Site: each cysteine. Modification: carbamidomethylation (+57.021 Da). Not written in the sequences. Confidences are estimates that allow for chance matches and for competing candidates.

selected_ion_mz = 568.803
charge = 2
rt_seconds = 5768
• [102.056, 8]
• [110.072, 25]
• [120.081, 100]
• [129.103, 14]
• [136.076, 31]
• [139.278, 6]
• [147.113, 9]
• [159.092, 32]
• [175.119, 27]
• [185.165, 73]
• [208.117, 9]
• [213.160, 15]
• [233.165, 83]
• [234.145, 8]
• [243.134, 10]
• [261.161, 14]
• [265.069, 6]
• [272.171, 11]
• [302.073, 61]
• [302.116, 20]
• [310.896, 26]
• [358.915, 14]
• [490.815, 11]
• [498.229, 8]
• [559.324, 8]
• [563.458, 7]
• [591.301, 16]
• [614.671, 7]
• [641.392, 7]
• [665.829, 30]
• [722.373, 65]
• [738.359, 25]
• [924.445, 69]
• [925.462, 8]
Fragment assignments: {"147.11": "y1 +K", "234.15": "y2 +S", "591.30": "y5 +DLE", "924.45": "y7 +WF", "213.16": "b2 +LV", "129.10": "y1-H2O", "185.17": "a2", "243.13": "internal LE", "102.06": "imm(E)", "120.08": "imm(F)", "159.09": "imm(W)"}
Sequence: LVWFDLESK
ID confidence: firm
Also possible: nothing close
Modified residues: none; Calculated mass: 1135.5914 Da; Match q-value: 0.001; Observed mass: 1135.591 Da

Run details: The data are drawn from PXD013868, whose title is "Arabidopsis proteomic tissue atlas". The origin of the sample is Arabidopsis thaliana. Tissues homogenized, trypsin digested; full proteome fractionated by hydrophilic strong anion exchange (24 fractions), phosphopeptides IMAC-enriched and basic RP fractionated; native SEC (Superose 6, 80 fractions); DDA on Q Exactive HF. Experimental condition: strain: Columbia-0; genotype: wild type. The sample was digested using trypsin. Fragmentation: HCD; instrument: Q Exactive HF.